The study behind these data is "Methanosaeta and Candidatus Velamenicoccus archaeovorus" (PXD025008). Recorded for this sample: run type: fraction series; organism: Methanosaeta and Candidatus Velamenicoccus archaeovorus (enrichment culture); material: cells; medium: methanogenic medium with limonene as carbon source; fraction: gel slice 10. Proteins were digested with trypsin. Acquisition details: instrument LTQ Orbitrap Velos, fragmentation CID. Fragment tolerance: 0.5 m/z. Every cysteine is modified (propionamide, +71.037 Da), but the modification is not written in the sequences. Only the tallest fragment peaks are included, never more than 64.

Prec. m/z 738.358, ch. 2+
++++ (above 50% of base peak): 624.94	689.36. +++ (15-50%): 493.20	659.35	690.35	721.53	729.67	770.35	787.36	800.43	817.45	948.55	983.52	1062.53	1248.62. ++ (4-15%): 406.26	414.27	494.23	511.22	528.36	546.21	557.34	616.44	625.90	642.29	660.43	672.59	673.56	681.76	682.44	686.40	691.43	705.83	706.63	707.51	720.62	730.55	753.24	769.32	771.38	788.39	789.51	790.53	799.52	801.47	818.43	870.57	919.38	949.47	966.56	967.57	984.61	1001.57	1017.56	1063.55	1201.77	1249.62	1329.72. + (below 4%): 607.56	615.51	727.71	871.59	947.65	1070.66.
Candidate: INWNMQPVSMQK (prob. 99%)
Molecular formula: C64H102N18O18S2; Monoisotopic mass: 1474.7061 Da; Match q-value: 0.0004; Precursor neutral mass: 1474.701 Da; Order not shown by the fragments: I1-N2, P7-V8, M10-Q11
Fragment annotation: 406.26: y3, 414.27: b3, 493.20: y4, 494.23: y4 iso1, 511.22: b4-NH3, 528.36: b4, 624.94: y10++, 642.29: b5-NH3, 659.35: b5, 660.43: b5 iso1, 689.36: y6, 690.35: y6 iso1, 729.67: precursor-H2O++, 769.32: b6-H2O, 770.35: b6-NH3, 771.38: b6-NH3 iso1, 787.36: b6, 788.39: b6 iso1, 799.52: y7-H2O, 800.43: y7-NH3, 801.47: y7-NH3 iso1, 817.45: y7, 818.43: y7 iso1, 948.55: y8, 949.47: y8 iso1, 966.56: b8-NH3, 967.57: b8-NH3 iso1, 983.52: b8, 984.61: b8 iso1, 1062.53: y9, 1063.55: y9 iso1, 1070.66: b9, 1248.62: y10, 1249.62: y10 iso1, 1329.72: b11